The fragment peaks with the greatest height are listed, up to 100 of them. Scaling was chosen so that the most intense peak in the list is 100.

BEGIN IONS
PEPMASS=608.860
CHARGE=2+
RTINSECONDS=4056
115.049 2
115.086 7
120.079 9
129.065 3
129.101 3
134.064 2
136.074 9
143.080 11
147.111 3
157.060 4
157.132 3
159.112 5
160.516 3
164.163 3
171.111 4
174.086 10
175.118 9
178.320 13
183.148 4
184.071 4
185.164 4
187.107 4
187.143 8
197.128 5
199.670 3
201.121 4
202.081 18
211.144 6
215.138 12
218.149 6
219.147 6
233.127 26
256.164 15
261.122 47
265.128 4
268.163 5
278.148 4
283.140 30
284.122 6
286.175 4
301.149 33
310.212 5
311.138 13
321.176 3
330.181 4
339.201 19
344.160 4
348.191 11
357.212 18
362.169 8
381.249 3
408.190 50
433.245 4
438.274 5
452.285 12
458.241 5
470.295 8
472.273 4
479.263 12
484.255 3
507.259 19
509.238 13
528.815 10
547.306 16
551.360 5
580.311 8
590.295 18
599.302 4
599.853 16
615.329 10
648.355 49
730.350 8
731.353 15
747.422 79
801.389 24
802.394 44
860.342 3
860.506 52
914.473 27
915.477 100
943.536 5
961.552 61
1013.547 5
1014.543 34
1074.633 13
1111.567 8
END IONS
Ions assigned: 147.111 (y1); 218.149 (y2); 547.306 (y5); 648.355 (y6); 747.422 (y7); 860.506 (y8); 961.552 (y9); 1074.633 (y10); 143.080 (b2); 256.164 (b3); 357.212 (b4); 470.295 (b5); 129.101 (y1-H2O); 201.121 (y2-NH3); 943.536 (y9-H2O); 472.273 (y9-H2O²⁺); 528.815 (y10-H2O²⁺); 339.201 (b4-H2O); 452.285 (b5-H2O); 115.086 (a2); 599.853 (p-H2O²⁺); 268.163 (int. ALT-H2O); 286.175 (int. ALT)
Candidate: AALTLVTSLEAK
Match confidence: secure
Modified residues: none
Formula: C54H97N13O18
Backbone bonds with an ion: 8 of 11
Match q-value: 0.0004
Protein: FGENESH: predicted gene_9.403 protein (FGENESH: predicted gene_9.403, A0A0K3CPT3)
Position in protein: 435-446
Measured neutral mass: 1215.705 Da

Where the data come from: Organisms in this study: Yarrowia lipolytica and Rhodotorula toruloides. Experimental condition: strain: IFO0880; material: cells; method: label-free data-dependent acquisition, Orbitrap Fusion Lumos. The digest was prepared with trypsin. The data were collected using HCD fragmentation.